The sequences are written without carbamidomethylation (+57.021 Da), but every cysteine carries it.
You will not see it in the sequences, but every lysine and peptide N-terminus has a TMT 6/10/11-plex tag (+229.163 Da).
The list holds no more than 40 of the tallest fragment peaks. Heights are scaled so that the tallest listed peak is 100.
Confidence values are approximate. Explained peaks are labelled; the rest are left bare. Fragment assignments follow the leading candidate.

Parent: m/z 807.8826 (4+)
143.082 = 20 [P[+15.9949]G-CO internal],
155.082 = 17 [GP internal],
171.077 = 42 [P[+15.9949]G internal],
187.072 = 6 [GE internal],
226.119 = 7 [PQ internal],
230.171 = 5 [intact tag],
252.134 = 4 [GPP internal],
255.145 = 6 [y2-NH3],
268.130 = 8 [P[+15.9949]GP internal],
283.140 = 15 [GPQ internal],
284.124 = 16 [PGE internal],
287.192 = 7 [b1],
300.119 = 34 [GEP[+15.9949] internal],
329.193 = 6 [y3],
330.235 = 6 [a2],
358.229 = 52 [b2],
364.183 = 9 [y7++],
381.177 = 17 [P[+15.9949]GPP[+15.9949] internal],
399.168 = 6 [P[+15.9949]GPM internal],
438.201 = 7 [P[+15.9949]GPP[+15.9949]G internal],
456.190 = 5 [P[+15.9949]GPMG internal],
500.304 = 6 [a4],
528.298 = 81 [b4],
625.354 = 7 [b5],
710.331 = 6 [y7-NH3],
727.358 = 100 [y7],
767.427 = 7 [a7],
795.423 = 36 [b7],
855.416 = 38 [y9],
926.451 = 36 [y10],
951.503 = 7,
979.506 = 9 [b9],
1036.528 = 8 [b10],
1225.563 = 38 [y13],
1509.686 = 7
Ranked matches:
* GAP[+15.9949]GPP[+15.9949]GPSGPQGFTGPPGEP[+15.9949]GEAGAP[+15.9949]GPMGPR | 0.35
Precursor neutral mass: 3227.501 Da

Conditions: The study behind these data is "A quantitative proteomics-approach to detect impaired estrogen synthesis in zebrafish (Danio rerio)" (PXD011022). Species sampled: Danio rerio. Zebrafish were exposed for 21 days to the aromatase inhibitor fadrozole at 0, 0.1, 1 and 10 µg/L in a fish short-term reproduction assay to link aromatase inhibition with reproductive effects. Liver and gonad proteomes of each sex were quantified by TMT-6plex, with the dose groups and replicates pooled into one multiplexed run per tissue. Enzyme used for proteolysis: trypsin. Source instrument: Q Exactive.